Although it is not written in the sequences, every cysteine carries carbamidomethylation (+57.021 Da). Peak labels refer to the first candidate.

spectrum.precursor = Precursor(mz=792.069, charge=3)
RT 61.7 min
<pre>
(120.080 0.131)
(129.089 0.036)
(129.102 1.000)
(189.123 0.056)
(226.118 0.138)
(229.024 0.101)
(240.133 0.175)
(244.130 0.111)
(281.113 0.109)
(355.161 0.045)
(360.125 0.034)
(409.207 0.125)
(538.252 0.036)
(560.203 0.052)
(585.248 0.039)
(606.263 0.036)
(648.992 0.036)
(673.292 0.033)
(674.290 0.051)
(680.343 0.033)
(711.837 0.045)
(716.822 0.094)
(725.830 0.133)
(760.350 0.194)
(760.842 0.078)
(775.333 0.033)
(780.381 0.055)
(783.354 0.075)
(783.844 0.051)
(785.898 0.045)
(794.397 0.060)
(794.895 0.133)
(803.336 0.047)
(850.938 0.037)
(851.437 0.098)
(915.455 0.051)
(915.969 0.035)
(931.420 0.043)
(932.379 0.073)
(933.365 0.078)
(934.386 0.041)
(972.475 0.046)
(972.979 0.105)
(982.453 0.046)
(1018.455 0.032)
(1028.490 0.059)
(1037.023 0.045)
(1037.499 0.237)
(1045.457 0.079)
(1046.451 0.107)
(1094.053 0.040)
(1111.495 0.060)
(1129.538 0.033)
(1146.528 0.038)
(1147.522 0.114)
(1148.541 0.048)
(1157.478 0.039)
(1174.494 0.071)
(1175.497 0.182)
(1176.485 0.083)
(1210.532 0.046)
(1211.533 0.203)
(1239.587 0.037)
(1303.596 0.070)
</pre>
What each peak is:
mz,ion
189.123,y2 +AV
794.397,b15^2
850.938,b16^2 +I
972.475,b18^2 +QD
1028.490,b19-NH3^2
972.979,b18^2+i
Sequence: KADEGKKETSPESSLIQDEIAV
Est. probability: 0.60
Runners-up: other 0.40

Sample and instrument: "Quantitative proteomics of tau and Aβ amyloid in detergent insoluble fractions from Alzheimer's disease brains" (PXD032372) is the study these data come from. The sample analysed here came from Homo sapiens. Sample details: material: frontal cortex; clinical group: Alzheimer's disease. Peptides were produced with Lys-N as the protease. These are HCD spectra acquired on Orbitrap Eclipse.